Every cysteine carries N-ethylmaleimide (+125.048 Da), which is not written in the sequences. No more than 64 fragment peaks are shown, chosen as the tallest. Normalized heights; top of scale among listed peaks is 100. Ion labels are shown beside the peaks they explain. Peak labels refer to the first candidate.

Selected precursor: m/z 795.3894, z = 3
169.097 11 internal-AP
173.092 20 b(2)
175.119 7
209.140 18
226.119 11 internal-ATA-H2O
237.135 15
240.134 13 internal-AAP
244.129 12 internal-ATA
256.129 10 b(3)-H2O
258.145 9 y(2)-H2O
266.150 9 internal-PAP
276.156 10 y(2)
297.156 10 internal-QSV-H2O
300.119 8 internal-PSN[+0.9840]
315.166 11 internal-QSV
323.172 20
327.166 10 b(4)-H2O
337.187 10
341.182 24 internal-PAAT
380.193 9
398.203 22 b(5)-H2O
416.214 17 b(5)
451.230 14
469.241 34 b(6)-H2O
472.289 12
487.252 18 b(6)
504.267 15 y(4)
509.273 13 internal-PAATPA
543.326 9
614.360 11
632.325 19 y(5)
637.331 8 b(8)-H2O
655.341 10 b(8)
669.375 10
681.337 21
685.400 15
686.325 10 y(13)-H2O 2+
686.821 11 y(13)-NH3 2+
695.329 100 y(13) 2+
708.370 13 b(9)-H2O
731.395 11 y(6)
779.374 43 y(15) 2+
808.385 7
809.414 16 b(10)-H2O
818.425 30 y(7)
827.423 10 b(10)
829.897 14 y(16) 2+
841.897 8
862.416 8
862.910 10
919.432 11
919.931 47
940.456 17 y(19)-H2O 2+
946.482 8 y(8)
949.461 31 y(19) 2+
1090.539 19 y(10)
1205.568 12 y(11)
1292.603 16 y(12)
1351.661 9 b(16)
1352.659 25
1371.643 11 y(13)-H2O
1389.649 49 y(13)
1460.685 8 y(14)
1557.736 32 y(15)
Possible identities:
* TATAAAPAATPAPSN[+0.9840]GSQSVQDLEK, 99%
Formula: C99H162N28O40 | Explained intensity: 73% | Backbone bonds with an ion: 18 of 24 | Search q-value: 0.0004

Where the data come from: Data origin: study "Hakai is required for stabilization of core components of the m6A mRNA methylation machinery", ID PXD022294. The sample is from Drosophila melanogaster. Proteins were proteolysed with trypsin. Instrument: Q Exactive Plus, HCD.